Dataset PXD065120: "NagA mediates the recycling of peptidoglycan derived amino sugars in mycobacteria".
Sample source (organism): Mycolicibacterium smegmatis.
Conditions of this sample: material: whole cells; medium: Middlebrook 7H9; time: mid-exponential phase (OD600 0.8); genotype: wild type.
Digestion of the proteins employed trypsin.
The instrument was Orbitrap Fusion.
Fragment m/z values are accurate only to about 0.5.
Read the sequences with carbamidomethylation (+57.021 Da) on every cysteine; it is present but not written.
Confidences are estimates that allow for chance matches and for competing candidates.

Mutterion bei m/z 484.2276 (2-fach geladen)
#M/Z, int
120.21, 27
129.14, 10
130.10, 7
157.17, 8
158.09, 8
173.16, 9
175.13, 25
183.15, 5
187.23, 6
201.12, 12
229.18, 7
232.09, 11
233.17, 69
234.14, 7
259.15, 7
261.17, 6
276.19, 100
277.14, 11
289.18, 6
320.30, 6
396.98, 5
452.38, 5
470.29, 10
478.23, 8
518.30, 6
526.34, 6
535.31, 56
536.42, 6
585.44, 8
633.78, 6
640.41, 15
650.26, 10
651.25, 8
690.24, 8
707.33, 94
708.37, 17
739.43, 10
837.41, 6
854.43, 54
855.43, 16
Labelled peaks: 175.13 [y1]; 276.19 [y2]; 478.23 [y4]; 535.31 [y5]; 650.26 [y6]; 707.33 [y7]; 854.43 [y8]; 261.17 [b2]; 157.17 [y1-H2O]; 158.09 [y1-NH3]; 518.30 [y5-NH3]; 690.24 [y7-NH3]; 837.41 [y8-NH3]; 233.17 [a2]; 120.21 [imm(F)]; 536.42 [y5 isotope]; 708.37 [y7 isotope]; 855.43 [y8 isotope]
Possible identities:
1. IFGDGSDTR [high]
Mods: none | Molecular formula: C40H62N12O16 | Theoretical neutral mass: 966.4407 Da | Backbone bonds with an ion: 7 of 8 | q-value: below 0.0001 | From protein: UDP-glucose 4-epimerase (MSMEG_6142, A0R5C5) | Taxon: Mycolicibacterium smegmatis | Neutral mass: 966.441 Da